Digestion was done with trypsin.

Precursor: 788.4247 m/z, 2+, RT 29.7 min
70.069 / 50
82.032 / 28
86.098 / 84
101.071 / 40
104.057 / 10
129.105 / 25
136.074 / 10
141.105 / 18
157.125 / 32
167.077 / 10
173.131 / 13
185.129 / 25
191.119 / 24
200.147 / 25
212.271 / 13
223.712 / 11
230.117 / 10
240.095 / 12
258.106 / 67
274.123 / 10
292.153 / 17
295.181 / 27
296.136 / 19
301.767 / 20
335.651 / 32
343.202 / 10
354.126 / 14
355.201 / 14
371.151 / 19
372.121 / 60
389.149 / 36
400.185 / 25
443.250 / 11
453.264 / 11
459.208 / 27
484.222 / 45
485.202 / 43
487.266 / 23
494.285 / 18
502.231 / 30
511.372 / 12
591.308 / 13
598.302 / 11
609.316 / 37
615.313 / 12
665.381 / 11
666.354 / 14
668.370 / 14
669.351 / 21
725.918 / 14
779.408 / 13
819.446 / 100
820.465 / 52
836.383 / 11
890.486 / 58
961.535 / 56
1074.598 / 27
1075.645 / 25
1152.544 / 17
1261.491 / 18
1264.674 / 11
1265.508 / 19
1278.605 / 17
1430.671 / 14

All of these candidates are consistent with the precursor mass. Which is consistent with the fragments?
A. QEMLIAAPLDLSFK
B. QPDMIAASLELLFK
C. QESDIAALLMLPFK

QEMLIAAPLDLSFK, labeled A.

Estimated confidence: 0.99
Identified fragments: 86.098: immonium L/I, 101.071: a1, 185.129: int IA, 230.117: a2, 240.095: b2-H2O, 258.106: b2, 372.121: b3-NH3, 389.149: b3, 484.222: b4-H2O, 485.202: b4-NH3, 494.285: y4, 502.231: b4, 591.308: y5-H2O, 598.302: b5-NH3, 609.316: y5, 615.313: b5, 779.408: parent-H2O(2+), 819.446: y7, 890.486: y8, 961.535: y9, 1074.598: y10, 1264.674: b12-H2O